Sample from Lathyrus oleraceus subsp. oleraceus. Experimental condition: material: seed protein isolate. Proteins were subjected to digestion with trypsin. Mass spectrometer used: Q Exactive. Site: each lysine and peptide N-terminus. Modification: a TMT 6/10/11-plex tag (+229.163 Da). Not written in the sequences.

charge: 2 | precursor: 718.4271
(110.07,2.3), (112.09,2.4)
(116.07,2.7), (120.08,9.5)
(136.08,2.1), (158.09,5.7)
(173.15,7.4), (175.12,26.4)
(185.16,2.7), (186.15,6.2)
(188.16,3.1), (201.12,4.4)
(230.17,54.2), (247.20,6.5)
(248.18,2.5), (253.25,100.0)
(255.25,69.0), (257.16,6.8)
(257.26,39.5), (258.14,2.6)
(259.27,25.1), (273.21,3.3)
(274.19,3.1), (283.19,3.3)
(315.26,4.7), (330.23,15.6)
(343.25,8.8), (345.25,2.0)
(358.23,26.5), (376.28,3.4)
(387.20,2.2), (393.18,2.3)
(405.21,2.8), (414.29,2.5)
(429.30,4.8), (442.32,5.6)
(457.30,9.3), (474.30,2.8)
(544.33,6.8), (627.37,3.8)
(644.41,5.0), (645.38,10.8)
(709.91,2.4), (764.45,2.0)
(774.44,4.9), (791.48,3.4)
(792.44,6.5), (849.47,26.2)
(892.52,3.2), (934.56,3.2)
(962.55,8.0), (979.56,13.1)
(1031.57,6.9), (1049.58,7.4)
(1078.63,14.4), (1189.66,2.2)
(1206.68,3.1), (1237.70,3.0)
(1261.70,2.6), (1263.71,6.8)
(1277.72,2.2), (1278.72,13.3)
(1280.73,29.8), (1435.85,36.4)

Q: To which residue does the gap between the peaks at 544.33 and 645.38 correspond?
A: The two peaks differ by 101.05; this matches threonine (T), residue mass 101.05.

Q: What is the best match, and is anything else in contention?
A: QVSTFGLSLVR 99%

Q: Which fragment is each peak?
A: 112.09 (imm(R-17)), 120.08 (imm(F)), 158.09 (y1-17), 175.12 (y1), 230.17 (cleaved tag), 257.16 (y2-17), 258.14 (internal-GLS), 274.19 (y2), 330.23 (a1), 358.23 (b1), 393.18 (internal-STFG), 405.21 (internal-FGLS), 429.30 (a2), 457.30 (b2), 474.30 (y4), 544.33 (b3), 627.37 (b4-18), 644.41 (y6), 645.38 (b4), 709.91 (precursor-17^2), 764.45 (a5), 774.44 (b5-18), 791.48 (y7), 792.44 (b5), 849.47 (b6), 892.52 (y8), 934.56 (a7), 962.55 (b7), 979.56 (y9), 1031.57 (b8-18), 1049.58 (b8), 1078.63 (y10), 1435.85 (precursor)

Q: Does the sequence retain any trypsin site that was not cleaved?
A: Missed sites: 0.

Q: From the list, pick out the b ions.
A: b1, b2, b3, b4, b5, b6, b7 and b8.